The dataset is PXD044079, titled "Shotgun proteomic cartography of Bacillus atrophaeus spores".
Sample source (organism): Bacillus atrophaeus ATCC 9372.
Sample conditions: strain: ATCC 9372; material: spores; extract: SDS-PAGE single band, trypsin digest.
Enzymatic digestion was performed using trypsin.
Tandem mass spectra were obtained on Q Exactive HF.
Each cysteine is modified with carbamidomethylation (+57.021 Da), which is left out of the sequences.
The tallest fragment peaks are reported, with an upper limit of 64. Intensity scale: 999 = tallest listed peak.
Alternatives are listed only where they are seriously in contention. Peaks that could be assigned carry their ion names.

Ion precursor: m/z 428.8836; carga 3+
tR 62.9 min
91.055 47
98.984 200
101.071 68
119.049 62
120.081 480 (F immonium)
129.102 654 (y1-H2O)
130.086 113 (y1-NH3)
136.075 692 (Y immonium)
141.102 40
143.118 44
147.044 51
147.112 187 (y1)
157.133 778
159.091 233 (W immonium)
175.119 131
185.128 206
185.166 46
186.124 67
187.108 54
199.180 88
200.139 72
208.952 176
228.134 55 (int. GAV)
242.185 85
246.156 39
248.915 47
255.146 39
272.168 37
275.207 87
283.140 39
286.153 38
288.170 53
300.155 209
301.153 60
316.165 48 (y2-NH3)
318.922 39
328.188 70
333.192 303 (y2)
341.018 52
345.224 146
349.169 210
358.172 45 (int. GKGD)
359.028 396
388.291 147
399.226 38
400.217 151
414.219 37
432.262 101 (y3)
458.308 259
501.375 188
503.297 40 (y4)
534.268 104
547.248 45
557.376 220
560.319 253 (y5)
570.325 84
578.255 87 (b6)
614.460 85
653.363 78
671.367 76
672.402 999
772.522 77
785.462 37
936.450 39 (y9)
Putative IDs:
* YGKGDGFGAVWK 99%
Elemental formula: C61H85N15O16
Monoisotopic mass: 1283.6299 Da
Error: -0.7 ppm
Share of listed intensity explained: 34%
Cleavages seen: 7 of 11
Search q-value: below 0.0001
Organism: Bacillus atrophaeus
Order not fixed by the main ion series: Y1-K3, G4-G6
Probably co-isolated: KGDVLGTLILKK (3+, m/z 428.95): b2 186.12, y2 275.21, y3 388.29, b4 400.22, y4 501.38, b6 570.33, y5 614.46, b7 671.37